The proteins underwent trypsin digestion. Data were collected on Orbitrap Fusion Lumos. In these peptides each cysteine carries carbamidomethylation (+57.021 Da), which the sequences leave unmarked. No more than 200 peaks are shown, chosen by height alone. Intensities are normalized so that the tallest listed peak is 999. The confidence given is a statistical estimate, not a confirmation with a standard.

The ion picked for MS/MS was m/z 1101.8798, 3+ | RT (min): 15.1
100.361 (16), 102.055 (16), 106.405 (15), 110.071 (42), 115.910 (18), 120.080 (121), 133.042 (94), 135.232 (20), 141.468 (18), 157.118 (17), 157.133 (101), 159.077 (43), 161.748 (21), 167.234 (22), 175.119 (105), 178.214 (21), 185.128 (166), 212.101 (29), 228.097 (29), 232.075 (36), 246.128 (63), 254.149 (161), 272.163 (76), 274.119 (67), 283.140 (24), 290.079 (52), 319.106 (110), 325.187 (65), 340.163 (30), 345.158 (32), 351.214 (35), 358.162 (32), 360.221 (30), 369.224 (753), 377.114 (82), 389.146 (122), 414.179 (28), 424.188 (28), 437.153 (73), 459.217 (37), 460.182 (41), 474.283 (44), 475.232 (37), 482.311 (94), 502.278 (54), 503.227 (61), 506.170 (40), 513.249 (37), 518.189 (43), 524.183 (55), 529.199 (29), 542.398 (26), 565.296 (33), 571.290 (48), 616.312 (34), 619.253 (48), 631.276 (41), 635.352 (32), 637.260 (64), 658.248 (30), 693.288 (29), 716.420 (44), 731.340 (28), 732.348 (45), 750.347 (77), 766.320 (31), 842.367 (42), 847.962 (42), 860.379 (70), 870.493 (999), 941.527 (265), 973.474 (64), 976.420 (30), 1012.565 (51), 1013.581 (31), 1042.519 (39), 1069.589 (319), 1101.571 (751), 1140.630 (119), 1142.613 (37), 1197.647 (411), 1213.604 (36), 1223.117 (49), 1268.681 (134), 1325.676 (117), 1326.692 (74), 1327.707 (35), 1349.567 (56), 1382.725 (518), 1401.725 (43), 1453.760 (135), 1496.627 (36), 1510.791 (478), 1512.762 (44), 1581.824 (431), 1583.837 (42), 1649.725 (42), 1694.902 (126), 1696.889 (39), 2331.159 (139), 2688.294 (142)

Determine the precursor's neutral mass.
Using (m/z − 1.00728) × 3, the mass is 3302.618 Da.

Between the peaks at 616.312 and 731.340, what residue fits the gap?
gap=115.028; residue=aspartate (D); residue mass=115.027

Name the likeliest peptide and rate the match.
IASACLDELSCEFLLAGAGGAGAGAAPGPHLPPR
Confidence: 99%

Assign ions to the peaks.
102.055,immonium E
110.071,immonium H
120.080,immonium F
133.042,immonium C(cam)
157.133,a2
159.077,internal AS
175.119,y1
185.128,b2
232.075,internal AC
246.128,internal CL-CO
254.149,b3-H2O
272.163,b3
274.119,internal CL
290.079,internal CE
319.106,internal SAC
325.187,b4-H2O
345.158,internal ACL
351.214,y3-H2O
358.162,internal LDE
369.224,y3
377.114,internal SCE
389.146,internal CLD
475.232,a5
482.311,y4
502.278,internal PGPHL
503.227,b5
518.189,internal CLDE
524.183,internal SCEF
616.312,b6
716.420,y6
731.340,b7
842.367,b8-H2O
847.962,y20++
860.379,b8
870.493,y8
941.527,y9
973.474,b9
1012.565,y10
1069.589,y11
1140.630,y12
1197.647,y13
1268.681,y14
1349.567,b12
1382.725,y16
1453.760,y17
1496.627,b13
1510.791,y18
1581.824,y19
1694.902,y20
2331.159,y25
2688.294,y28